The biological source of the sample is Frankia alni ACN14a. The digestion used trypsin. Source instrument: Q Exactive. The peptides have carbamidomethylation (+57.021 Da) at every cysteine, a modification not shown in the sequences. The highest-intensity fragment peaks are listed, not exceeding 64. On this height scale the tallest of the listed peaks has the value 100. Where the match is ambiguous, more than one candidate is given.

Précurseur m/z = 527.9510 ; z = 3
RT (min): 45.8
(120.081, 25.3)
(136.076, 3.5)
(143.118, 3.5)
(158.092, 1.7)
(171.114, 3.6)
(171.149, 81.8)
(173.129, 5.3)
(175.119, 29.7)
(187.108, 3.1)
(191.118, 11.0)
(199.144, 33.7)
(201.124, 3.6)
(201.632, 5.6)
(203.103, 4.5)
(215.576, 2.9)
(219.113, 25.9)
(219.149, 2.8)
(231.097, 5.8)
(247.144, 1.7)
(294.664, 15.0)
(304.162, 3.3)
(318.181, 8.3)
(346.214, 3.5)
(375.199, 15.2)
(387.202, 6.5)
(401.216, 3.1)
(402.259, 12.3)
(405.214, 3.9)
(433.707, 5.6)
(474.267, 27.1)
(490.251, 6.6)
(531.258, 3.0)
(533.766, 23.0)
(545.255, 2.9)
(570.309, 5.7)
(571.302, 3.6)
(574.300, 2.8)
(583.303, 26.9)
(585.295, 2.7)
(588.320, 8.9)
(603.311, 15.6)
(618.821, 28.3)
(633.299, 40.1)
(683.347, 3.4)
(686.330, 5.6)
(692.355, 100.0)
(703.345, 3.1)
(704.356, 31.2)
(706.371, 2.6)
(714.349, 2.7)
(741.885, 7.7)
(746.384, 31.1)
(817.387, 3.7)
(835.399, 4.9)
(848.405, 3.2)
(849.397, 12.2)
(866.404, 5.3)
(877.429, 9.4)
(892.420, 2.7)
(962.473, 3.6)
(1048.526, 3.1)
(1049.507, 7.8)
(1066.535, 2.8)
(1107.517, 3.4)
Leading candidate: VVFAVSIYDADARR [99%]
Theoretical neutral mass: 1580.8311 Da; Cleavages seen: 11 of 13; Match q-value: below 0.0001; Source protein: Tellurium resistance protein (FRAAL5064, Q0RFN7); Position in protein: 109-122; Organism: Frankia alni
What each peak is: 175.119 -> y1 +R, 402.259 -> y3 +AR, 201.632 -> y3++, 588.320 -> y5 +AD, 294.664 -> y5++, 703.345 -> y6 +D, 866.404 -> y7 +Y, 433.707 -> y7++, 490.251 -> y8++ +I, 1066.535 -> y9 +S, 533.766 -> y9++, 583.303 -> y10++ +V, 618.821 -> y11++ +A, 692.355 -> y12++ +F, 741.885 -> y13++ +V, 199.144 -> b2 +VV, 346.214 -> b3 +F, 704.356 -> b13++, 158.092 -> y1-NH3, 570.309 -> y5-H2O, 571.302 -> y5-NH3, 686.330 -> y6-NH3, 848.405 -> y7-H2O, 849.397 -> y7-NH3, 962.473 -> y8-NH3, 1048.526 -> y9-H2O, 1049.507 -> y9-NH3, 574.300 -> y10-H2O++, 683.347 -> y12-H2O++, 171.149 -> a2, 143.118 -> AV-CO internal, 171.114 -> AV internal, 173.129 -> SI-CO internal, 187.108 -> VS internal, 191.118 -> FA-CO internal, 201.124 -> SI internal, 219.113 -> FA internal, 219.149 -> VF-CO internal, 247.144 -> VF internal, 318.181 -> VFA internal, 405.214 -> FAVS internal, 120.081 -> imm F, 136.076 -> imm Y